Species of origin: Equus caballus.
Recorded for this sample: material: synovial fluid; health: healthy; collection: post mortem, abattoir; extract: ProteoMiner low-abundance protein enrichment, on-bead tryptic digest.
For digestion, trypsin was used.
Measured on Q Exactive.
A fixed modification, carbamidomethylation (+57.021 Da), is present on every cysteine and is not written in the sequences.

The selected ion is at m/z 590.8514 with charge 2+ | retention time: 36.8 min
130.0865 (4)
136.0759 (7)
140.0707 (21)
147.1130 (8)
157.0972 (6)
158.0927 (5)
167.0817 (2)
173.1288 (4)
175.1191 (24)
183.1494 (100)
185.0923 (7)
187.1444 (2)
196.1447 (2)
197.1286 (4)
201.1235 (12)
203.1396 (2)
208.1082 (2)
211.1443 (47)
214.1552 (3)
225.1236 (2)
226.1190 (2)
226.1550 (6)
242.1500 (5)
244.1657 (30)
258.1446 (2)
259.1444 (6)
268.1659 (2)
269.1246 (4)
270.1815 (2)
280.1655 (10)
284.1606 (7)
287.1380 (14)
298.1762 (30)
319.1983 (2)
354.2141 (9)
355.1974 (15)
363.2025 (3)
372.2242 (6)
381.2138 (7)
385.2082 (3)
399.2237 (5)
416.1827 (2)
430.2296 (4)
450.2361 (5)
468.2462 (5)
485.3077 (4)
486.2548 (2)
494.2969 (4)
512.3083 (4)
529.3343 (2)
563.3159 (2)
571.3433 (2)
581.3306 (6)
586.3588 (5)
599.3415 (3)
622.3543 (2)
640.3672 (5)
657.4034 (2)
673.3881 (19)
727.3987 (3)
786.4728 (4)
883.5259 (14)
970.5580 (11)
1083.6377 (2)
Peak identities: y1 = 147.1130, y2 = 244.1657, y3 = 372.2242, y4 = 485.3077, y5 = 586.3588, y6 = 673.3881, y7 = 786.4728, y8 = 883.5259, y9 = 970.5580, y10 = 1083.6377, b2 = 211.1443, b3 = 298.1762, y1-NH3 = 130.0865, y2-H2O = 226.1550, y3-H2O = 354.2141, y3-NH3 = 355.1974, b3-H2O = 280.1655, a2 = 183.1494, a3 = 270.1815, internal SP-CO = 157.0972, internal SP-H2O = 167.0817, internal LS-CO = 173.1288, internal SP = 185.0923, internal LS = 201.1235, internal IQ-CO = 214.1552, internal QP = 226.1190, internal IQ = 242.1500, internal SPIS = 385.2082, internal PIST = 399.2237, internal STIQ = 430.2296, internal PISTI = 512.3083, internal PISTIQ = 640.3672
Call: PLSPISTIQPK 99%
Monoisotopic mass: 1179.6863 Da
Mass error: +1.6 ppm
Observed mass: 1179.688 Da